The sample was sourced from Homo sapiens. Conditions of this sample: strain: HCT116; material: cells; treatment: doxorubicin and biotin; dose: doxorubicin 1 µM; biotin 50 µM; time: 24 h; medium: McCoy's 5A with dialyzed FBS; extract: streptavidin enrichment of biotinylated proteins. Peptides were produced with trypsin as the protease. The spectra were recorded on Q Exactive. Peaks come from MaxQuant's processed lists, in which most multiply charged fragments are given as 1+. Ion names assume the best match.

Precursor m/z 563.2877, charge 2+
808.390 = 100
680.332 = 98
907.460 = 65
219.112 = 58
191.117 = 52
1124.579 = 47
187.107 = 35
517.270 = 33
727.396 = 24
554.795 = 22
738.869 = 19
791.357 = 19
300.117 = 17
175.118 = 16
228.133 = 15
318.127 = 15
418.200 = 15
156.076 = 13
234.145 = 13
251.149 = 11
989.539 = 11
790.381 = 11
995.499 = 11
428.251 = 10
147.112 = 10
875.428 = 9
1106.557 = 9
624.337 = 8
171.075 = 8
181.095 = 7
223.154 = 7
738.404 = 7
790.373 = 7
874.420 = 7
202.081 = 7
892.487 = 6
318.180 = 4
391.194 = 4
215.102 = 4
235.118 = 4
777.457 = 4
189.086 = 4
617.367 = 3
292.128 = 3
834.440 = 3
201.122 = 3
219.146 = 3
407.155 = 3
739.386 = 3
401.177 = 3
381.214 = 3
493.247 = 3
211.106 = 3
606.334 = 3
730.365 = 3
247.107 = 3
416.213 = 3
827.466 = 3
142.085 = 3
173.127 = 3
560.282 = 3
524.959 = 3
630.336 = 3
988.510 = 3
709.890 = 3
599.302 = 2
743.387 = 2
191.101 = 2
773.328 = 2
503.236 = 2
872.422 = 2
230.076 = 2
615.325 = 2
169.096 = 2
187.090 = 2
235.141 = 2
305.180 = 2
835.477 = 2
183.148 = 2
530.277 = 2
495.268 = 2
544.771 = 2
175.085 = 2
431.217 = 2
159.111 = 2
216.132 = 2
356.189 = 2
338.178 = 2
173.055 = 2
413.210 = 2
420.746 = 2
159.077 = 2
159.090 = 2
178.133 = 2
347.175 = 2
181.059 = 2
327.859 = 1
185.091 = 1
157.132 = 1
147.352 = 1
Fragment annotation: y1 +R at 175.118 | y3 +NE at 418.200 | y4 +V at 517.270 | y5 +Y at 680.332 | y6 +Q at 808.390 | y7 +V at 907.460 | b2 +AF at 219.112 | b3 +V at 318.180 | y3-NH3 at 401.177 | y6-H2O at 790.381 | y6-NH3 at 791.357 | a2 at 191.117 | internal VQ at 228.133 | internal QY at 292.128 | internal VQY at 391.194
Proposed sequence: AFVQYVNER
ID confidence: near certain
Theoretical neutral mass: 1124.5615 Da
Intensity explained: 51%
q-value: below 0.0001
Protein's organism: Homo sapiens
Observed mass: 1124.561 Da
Order not shown by the fragments: A1-F2, N7-E8